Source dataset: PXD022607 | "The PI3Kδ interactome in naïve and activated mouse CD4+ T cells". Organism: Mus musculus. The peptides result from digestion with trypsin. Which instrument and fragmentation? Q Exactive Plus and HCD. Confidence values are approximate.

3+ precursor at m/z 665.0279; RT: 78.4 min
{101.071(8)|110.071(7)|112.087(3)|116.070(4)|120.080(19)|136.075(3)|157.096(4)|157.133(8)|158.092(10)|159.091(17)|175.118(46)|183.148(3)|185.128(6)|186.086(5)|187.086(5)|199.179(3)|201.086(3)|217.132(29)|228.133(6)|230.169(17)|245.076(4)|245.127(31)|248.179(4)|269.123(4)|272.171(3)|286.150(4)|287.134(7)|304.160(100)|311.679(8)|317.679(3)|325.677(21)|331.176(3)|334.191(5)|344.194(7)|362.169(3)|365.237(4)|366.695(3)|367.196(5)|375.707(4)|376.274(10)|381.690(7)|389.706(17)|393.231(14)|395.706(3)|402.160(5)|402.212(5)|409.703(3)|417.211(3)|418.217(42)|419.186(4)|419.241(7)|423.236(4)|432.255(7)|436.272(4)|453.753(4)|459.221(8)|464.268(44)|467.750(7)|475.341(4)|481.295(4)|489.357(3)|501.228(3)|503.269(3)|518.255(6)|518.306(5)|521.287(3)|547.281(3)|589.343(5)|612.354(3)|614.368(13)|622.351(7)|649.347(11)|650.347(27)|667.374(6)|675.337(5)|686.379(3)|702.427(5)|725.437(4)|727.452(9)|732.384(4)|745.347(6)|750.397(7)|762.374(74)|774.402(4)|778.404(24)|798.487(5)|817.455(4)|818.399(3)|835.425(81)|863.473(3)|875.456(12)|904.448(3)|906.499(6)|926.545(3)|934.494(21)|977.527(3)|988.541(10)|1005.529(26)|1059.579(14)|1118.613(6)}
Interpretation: [TMT6plex]-YAWQGVALLPFVDER, 99%
PTMs: a TMT 6/10/11-plex tag on the N-terminus; Elemental formula: C92[13C]4H142N21[15N]O24; Calculated mass: 1992.0672 Da; Error: -2.7 ppm; Explained intensity: 70%; Source protein: 5'-3' exoribonuclease 2 (Xrn2, Q9DBR1); Residues whose order the peaks leave open: P10-F11
Peaks accounted for:
m/z 304.160: y2
m/z 835.425: b5
m/z 762.374: y6
m/z 175.118: y1
m/z 464.268: b2
m/z 245.127: int PF
m/z 217.132: int PF-CO
m/z 650.347: b3
m/z 1005.529: b7
m/z 778.404: b4
m/z 934.494: b6
m/z 120.080: imm(F)
m/z 230.169: tag ion
m/z 159.091: imm(W)
m/z 393.231: b1
m/z 1059.579: y9
m/z 875.456: y7
m/z 988.541: y8
m/z 158.092: y1-NH3
m/z 101.071: imm(Q)
m/z 157.133: int AL-CO
m/z 459.221: int PFVD
m/z 622.351: a3
m/z 381.690: y6++
m/z 287.134: y2-NH3
m/z 344.194: int PFV
m/z 185.128: int AL
m/z 906.499: a6
m/z 518.255: y4
m/z 1118.613: b8
m/z 745.347: y6-NH3
m/z 228.133: int GVA
m/z 186.086: int QG
m/z 402.160: y3-NH3
m/z 157.096: int GV
m/z 365.237: a1
m/z 436.272: a2
m/z 419.186: y3
m/z 286.150: y2-H2O
m/z 245.076: int DE
m/z 521.287: y9-H2O++
m/z 136.075: imm(Y)
m/z 112.087: imm(R-NH3)
m/z 362.169: int FVD
m/z 818.399: b5-NH3
m/z 501.228: y4-NH3